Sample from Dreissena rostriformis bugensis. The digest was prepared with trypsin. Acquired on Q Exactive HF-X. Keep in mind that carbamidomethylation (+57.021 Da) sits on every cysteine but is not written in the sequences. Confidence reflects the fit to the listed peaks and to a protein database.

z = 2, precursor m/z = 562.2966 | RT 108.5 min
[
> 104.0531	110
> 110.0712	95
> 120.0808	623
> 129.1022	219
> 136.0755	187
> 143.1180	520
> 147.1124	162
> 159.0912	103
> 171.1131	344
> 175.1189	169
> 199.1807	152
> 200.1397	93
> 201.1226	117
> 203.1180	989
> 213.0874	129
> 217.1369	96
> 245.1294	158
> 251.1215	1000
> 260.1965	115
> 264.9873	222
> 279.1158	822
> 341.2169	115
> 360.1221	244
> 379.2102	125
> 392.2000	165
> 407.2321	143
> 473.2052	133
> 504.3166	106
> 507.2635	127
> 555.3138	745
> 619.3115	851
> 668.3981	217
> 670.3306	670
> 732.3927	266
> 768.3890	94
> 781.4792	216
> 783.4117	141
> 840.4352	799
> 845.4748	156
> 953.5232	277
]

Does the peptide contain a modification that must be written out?
Yep: oxidation on M7.

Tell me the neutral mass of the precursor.
From (m/z − 1.00728) × 2 we get 1122.579 Da.

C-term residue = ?
Lysine (K).

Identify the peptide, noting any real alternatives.
- FMILPDM[Oxidation]LK (0.99)

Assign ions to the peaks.
imm. M 104.0531
imm. F 120.0808
y1-18 129.1022
y1 147.1124
a2 251.1215
y2 260.1965
b2 279.1158
int. PDM[Oxidation] 360.1221
b3 392.2000
y3 407.2321
int. LPDM[Oxidation] 473.2052
y5-64 555.3138
y5 619.3115
y6-64 668.3981
y6 732.3927
y7-64 781.4792
y7 845.4748

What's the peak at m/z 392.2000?
Ion: b3. m/z: 392.2000. Corresponds to the first 3 residues (FMI), charge 1+.

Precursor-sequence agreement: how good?
Using the theoretical m/z of 562.2981, one obtains an error of -2.7 ppm.